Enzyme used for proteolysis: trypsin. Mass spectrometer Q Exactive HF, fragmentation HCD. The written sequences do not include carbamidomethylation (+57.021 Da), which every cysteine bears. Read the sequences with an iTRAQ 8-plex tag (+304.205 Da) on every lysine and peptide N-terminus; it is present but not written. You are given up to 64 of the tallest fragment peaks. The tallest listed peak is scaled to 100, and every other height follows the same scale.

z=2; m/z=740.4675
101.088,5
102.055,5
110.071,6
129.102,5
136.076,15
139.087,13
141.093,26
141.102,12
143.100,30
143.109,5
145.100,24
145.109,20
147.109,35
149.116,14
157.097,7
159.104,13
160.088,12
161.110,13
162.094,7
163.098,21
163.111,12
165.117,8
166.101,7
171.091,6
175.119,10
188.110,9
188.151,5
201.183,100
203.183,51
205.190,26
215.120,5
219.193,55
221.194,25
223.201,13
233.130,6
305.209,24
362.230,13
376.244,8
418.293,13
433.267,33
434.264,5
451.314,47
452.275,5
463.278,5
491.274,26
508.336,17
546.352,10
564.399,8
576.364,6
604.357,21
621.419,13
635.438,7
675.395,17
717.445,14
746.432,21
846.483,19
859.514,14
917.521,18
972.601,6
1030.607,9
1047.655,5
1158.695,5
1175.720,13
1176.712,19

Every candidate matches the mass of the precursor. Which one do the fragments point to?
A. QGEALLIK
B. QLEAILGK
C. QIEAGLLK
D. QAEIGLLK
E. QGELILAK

Chosen: B (QLEAILGK).

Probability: 99%
Peak identities: 102.055 [immonium E] | 305.209 [intact tag] | 433.267 [b1] | 451.314 [y1] | 508.336 [y2] | 546.352 [b2] | 621.419 [y3] | 675.395 [b3] | 746.432 [b4] | 859.514 [b5] | 972.601 [b6] | 1047.655 [y7]